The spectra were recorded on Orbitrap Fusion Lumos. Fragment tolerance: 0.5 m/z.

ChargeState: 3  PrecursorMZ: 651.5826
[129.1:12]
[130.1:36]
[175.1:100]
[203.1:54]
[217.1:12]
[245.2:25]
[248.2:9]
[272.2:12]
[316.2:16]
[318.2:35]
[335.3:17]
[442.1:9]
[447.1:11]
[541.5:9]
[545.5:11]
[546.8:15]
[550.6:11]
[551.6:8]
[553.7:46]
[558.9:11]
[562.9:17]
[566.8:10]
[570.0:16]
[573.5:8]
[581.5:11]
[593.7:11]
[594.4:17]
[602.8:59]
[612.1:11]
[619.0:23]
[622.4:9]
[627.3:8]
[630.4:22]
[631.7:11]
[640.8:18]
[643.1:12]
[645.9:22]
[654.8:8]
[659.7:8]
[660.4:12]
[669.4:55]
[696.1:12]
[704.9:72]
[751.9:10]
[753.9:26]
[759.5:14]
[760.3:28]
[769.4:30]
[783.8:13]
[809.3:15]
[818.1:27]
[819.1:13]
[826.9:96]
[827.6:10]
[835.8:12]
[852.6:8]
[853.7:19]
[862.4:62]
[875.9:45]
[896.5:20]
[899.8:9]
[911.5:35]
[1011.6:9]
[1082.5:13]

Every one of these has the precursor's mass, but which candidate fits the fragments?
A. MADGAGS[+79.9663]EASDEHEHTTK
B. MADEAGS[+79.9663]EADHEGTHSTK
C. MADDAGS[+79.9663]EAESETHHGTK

MADEAGS[+79.9663]EADHEGTHSTK, option B. Ion types: b and y; matched: 10 for A, 18 for B and 11 for C.

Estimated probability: 0.99
Marked peaks: 129.1 = y1-H2O, 175.1 = a2, 203.1 = b2, 248.2 = y2, 318.2 = b3, 335.3 = y3, 447.1 = b4, 573.5 = y5, 619.0 = precursor-H3PO4(3+), 630.4 = y6, 640.8 = y12-H3PO4(2+), 645.9 = precursor-H2O(3+), 669.4 = y13-H3PO4(2+), 704.9 = y14-H3PO4(2+), 753.9 = y14(2+), 759.5 = y7, 769.4 = y15-H3PO4(2+), 826.9 = y16-H3PO4(2+), 853.7 = b16(2+), 862.4 = y17-H3PO4(2+), 875.9 = y16(2+), 896.5 = y8, 911.5 = y17(2+), 1011.6 = y9, 1082.5 = y10